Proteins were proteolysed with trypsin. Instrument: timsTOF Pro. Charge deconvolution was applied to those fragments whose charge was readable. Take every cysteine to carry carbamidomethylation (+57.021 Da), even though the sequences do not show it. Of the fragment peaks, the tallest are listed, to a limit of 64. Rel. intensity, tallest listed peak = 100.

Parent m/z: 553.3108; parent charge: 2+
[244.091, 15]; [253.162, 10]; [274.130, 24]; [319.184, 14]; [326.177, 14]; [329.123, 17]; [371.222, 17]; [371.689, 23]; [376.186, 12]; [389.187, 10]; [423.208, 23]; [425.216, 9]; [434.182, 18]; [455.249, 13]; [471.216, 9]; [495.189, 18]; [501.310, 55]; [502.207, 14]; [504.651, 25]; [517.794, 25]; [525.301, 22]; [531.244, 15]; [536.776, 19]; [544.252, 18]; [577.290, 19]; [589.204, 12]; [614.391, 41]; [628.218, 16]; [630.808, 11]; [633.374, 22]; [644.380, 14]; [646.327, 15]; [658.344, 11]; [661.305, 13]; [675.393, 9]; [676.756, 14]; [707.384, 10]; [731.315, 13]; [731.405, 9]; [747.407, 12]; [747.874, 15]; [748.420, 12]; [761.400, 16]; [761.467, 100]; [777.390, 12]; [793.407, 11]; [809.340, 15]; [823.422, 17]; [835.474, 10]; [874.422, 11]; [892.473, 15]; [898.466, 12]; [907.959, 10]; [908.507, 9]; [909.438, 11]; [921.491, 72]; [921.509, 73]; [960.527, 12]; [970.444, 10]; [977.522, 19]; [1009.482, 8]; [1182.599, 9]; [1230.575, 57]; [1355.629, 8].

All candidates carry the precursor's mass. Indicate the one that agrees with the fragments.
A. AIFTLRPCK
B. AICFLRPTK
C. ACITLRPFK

AICFLRPTK, listed as B.

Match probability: 0.99
What each peak is: 501.310 -> y4, 517.794 -> y8^2, 577.290 -> internal CFLR, 614.391 -> y5, 761.400 -> b6, 761.467 -> y6, 921.491 -> y7